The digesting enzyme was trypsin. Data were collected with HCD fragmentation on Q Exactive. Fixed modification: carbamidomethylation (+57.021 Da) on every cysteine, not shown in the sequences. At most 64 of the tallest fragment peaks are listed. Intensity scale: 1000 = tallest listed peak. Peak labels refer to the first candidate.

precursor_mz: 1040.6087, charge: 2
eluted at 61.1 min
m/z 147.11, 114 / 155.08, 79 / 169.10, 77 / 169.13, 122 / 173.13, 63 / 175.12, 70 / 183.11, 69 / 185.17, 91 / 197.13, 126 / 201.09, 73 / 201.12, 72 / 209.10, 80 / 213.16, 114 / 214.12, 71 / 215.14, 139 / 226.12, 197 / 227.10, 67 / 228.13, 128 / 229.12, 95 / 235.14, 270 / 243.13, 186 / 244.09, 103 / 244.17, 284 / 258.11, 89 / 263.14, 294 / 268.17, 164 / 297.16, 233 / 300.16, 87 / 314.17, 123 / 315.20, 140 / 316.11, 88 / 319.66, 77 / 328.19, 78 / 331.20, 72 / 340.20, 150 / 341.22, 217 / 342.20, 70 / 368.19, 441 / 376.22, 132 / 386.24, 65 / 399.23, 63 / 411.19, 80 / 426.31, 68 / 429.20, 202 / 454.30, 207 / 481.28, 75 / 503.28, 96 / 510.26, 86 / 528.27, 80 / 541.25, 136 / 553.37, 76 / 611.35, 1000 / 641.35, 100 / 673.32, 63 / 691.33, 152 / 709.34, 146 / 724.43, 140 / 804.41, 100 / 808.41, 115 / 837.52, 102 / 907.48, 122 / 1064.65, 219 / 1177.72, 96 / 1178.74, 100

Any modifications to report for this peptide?
The answer is no.

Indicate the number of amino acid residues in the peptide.
The peptide has 21 residues.

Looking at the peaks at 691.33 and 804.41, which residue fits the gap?
The two peaks differ by 113.08; this matches leucine or isoleucine (L/I), residue mass 113.08.

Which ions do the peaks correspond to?
147.11 is y1; 244.17 is y2; 315.20 is y3; 386.24 is y4; 611.35 is y7; 724.43 is y8; 837.52 is y9; 1064.65 is y12; 1177.72 is y13; 263.14 is b2; 376.22 is b3; 691.33 is b6; 804.41 is b7; 673.32 is b6-H2O; 235.14 is a2; 214.12 is int(AAA); 226.12 is int(PGA); 228.13 is int(GAV); 268.17 is int(IPG); 297.16 is int(PGAA); 300.16 is int(ADL); 314.17 is int(LEA); 316.11 is int(EAD); 328.19 is int(DLV); 341.22 is int(VIGA); 342.20 is int(VLE); 368.19 is int(PGAAA); 399.23 is int(ADLV); 429.20 is int(LEAD)

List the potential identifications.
{"YVLEADLVIGAVLIPGAAAPK": 0.99}

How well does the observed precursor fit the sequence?
Referenced to the computed m/z of 1040.6063, the error is +2.3 ppm.